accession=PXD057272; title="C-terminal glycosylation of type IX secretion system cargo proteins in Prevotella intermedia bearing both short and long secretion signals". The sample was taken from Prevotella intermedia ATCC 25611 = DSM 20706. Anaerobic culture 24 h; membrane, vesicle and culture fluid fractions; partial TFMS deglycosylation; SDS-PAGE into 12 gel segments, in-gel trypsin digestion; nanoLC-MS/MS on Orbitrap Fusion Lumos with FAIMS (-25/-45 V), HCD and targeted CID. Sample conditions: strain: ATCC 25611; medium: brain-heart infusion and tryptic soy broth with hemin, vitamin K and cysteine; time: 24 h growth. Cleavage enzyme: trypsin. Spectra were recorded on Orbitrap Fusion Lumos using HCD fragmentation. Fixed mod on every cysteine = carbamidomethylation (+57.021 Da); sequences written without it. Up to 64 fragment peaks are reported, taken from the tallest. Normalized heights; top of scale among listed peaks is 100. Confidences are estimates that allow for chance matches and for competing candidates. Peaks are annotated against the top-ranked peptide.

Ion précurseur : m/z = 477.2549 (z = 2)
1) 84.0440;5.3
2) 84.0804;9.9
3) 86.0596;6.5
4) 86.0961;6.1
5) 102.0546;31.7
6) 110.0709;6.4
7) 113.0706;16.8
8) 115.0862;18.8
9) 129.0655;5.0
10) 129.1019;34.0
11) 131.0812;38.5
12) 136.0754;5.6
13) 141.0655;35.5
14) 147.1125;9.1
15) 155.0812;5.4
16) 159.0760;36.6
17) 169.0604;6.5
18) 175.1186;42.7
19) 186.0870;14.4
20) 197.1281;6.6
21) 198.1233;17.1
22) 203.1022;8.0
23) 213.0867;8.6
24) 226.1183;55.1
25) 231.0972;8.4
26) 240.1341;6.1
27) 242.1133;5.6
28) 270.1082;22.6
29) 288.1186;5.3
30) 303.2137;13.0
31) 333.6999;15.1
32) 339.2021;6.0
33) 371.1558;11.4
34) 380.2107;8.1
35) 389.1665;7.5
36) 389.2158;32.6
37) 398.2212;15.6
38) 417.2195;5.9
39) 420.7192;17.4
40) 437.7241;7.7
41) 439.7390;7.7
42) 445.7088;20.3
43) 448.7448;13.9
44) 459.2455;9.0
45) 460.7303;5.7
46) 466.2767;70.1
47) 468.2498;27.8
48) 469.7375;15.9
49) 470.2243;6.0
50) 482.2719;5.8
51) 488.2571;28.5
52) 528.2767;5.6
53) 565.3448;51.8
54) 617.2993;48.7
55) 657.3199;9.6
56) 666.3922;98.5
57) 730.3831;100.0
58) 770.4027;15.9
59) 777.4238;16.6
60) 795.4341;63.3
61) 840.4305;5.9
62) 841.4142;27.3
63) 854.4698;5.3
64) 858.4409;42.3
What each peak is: y1 +R at 175.1186 | y2 +K at 303.2137 | y3 +Y at 466.2767 | y4 +V at 565.3448 | y5 +T at 666.3922 | y5²⁺ at 333.6999 | y6 +E at 795.4341 | y6²⁺ at 398.2212 | y7²⁺ +T at 448.7448 | b2 +GT at 159.0760 | b3 +E at 288.1186 | b4 +T at 389.1665 | y6-H2O at 777.4238 | y6-H2O²⁺ at 389.2158 | y7-H2O²⁺ at 439.7390 | b2-H2O at 141.0655 | b3-H2O at 270.1082 | b4-H2O at 371.1558 | b5-H2O at 470.2243 | a2 at 131.0812 | precursor-H2O²⁺ at 468.2498 | internal-TE-CO at 203.1022 | internal-TE-H2O at 213.0867 | internal-TE at 231.0972 | imm(E-H2O) at 84.0440 | imm(K-NH3) at 84.0804 | imm(E) at 102.0546 | imm(Y) at 136.0754
Leading candidate: GTETVYKR, probability 0.99
Modified residues: none
Molecular formula: C41H68N12O14
Calculated mass: 952.4978 Da
Mass error: -2.7 ppm
Share of listed intensity explained: 54%
Cleavage: one end was not made by the enzyme
Order not shown by the fragments: none